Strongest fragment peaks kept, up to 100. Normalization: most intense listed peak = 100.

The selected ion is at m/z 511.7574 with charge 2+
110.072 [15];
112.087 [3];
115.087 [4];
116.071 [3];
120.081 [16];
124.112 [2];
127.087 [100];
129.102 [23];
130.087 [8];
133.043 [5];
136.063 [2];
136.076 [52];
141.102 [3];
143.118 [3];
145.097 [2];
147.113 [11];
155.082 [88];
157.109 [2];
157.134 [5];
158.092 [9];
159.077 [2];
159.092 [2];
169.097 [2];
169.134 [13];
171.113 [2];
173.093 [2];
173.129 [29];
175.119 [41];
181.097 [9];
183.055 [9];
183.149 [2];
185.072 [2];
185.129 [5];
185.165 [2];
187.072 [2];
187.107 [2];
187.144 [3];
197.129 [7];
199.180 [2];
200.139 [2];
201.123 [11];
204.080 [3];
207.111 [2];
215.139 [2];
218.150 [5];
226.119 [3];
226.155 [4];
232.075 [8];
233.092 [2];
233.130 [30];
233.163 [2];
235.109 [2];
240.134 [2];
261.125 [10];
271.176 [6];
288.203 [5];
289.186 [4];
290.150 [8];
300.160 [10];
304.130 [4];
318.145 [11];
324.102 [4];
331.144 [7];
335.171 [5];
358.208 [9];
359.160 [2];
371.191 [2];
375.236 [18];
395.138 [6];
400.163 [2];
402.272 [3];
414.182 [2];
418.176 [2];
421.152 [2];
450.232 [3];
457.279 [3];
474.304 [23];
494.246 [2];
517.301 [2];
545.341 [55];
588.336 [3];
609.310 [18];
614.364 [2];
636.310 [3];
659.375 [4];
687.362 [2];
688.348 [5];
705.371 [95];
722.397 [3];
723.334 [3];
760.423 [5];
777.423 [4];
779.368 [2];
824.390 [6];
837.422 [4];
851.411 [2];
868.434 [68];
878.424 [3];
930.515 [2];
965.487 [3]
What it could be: {"GPYC(+57.02)AVSLR": "99%"}
Modifications: carbamidomethylation on C4
Explained intensity: 72%
Bond coverage: 8 of 8
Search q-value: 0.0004
Observed mass: 1021.500 Da
Annotated peaks: 112.087 is R-NH3 immonium | 127.087 is a2 | 133.043 is C(cam) immonium | 136.076 is Y immonium | 143.118 is int AV-CO | 155.082 is b2 | 157.109 is y1-H2O | 158.092 is y1-NH3 | 169.097 is int VS-H2O | 171.113 is int AV | 173.129 is int SL-CO | 175.119 is y1 | 187.107 is int VS | 201.123 is int SL | 204.080 is int C(+57.02)A-CO | 232.075 is int C(+57.02)A | 233.130 is int PY-CO | 261.125 is int PY | 271.176 is y2-NH3 | 288.203 is y2 | 290.150 is a3 | 318.145 is b3 | 324.102 is int YC(+57.02) | 331.144 is int C(+57.02)AV | 358.208 is y3-NH3 | 375.236 is y3 | 395.138 is int YC(+57.02)A | 418.176 is int C(+57.02)AVS | 421.152 is int PYC(+57.02) | 457.279 is y4-NH3 | 474.304 is y4 | 545.341 is y5 | 687.362 is y6-H2O | 688.348 is y6-NH3 | 705.371 is y6 | 851.411 is y7-NH3 | 868.434 is y7 | 965.487 is y8

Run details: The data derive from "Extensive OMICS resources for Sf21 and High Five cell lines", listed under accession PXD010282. The study covers Spodoptera frugiperda and Trichoplusia ni. Protein digestion was performed with trypsin. These are deconvoluted peaks, so an ion of higher charge, the precursor included, can appear at its 1+ m/z.